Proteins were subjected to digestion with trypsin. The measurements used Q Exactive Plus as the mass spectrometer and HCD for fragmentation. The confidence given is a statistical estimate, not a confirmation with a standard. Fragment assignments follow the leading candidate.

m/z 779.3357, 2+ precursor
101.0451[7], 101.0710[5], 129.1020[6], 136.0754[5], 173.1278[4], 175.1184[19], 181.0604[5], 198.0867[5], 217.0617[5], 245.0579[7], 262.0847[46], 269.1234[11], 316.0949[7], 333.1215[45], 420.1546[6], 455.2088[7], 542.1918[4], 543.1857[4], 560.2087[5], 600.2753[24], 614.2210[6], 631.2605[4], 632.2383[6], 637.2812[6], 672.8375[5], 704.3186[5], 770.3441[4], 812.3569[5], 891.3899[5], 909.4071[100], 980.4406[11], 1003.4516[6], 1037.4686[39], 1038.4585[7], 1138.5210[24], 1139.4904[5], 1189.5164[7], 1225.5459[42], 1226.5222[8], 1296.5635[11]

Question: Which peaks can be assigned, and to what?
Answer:
175.1184,y1
600.2753,y4
812.3569,y6
909.4071,y7
455.2088,y7++
980.4406,y8
1037.4686,y9
1138.5210,y10
1225.5459,y11
1296.5635,y12
262.0847,b2
333.1215,b3
420.1546,b4
891.3899,y7-H2O
198.0867,b2-CH4SO
245.0579,b2-NH3
269.1234,b3-CH4SO
316.0949,b3-NH3
560.2087,b6-H2O
632.2383,b7-NH3
136.0754,imm. Y

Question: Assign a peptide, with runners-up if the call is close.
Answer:
1. M(+15.99)NASTGAPPDYFDR (99%)

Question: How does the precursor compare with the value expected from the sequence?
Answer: Calculated m/z: 779.3356; error: +0.2 ppm.

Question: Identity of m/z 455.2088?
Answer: What appears at m/z 455.2088 is y7++, namely the last 7 residues (PPDYFDR), charge 2+.

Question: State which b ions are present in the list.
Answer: b2, b3 and b4.

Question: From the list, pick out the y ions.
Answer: y1, y4, y6, y7, y8, y9, y10, y11 and y12.